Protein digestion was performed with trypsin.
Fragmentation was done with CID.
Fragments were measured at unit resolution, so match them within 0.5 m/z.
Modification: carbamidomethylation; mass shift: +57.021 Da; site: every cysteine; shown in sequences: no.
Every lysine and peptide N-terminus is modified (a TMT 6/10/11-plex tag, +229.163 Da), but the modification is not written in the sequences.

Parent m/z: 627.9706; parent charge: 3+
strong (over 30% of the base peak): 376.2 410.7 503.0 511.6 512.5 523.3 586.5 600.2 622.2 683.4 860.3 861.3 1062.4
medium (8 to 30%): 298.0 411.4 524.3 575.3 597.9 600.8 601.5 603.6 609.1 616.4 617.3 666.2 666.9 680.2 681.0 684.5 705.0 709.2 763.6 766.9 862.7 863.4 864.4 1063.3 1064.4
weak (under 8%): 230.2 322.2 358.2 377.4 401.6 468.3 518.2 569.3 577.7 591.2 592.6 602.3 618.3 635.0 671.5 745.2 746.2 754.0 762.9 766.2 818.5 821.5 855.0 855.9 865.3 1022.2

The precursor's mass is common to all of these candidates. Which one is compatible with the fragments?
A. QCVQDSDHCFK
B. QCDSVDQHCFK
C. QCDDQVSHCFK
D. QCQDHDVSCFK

Option: A; peptide: QCVQDSDHCFK.

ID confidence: 99%
Peak identities: b1 at 358.2, y1 at 376.2, y1 isotope at 377.4, y4²⁺ at 410.7, y5²⁺ at 468.3, y6²⁺ at 511.6, b2 at 518.2, y2 at 523.3, y2 isotope at 524.3, y7²⁺ at 569.3, b8-H2O²⁺ at 591.2, b8²⁺ at 600.2, precursor-H2O³⁺ at 622.2, b9²⁺ at 680.2, y3 at 683.4, y3 isotope at 684.5, y10²⁺ at 762.9, b5 at 860.3, b7 at 1062.4